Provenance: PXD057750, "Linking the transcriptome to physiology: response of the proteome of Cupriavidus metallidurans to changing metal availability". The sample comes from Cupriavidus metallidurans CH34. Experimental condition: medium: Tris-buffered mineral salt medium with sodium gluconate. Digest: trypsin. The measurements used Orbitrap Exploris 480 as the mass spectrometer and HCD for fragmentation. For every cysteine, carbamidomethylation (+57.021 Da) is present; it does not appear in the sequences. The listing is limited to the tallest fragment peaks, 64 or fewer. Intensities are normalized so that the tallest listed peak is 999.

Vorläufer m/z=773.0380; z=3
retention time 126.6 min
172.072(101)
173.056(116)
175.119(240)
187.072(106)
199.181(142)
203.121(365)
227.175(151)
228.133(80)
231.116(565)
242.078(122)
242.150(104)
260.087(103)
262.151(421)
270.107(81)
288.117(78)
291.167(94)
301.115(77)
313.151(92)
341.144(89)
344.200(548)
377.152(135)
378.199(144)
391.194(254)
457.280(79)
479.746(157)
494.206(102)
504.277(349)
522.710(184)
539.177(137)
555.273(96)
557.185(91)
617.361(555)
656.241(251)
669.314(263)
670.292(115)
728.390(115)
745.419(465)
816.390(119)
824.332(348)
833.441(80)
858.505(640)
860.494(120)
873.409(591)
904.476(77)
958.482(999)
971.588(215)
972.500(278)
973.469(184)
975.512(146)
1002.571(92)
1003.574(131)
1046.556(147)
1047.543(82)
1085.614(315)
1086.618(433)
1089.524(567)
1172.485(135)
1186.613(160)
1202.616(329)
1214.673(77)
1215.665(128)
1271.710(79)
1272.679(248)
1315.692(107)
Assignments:
833.441: y7
904.476: y8
975.512: y9
1046.556: y10
656.241: b6
377.152: b7++
824.332: b8
494.206: b9++
522.710: b10++
1172.485: b12
958.482: y9-NH3
479.746: y9-NH3++
270.107: a2
228.133: int AGV
242.150: int VAA
Peptide matches:
- HCTAADPAYGAGVAAAIEMIEAK 0.90
PTMs: only the fixed ones
Elemental formula: C99H157N27O33S2
Monoisotopic mass: 2316.0879 Da
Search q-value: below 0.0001
From protein: catalase (katA, Q1LBL8)
Location: 459-481
Protein's organism: Cupriavidus metallidurans
Neutral mass: 2316.092 Da
Order not fixed by the main ion series: H1-D6, A11-G12, I17-K23
Another precursor seems to contribute: GNTGENLLQLLESR/2 at m/z 772.41, with b2 172.072, y1 175.119, y2 262.151, y3 391.194, y4 504.277, y5 617.361, y6 745.419, y7 858.505, y8 971.588, y10 1214.673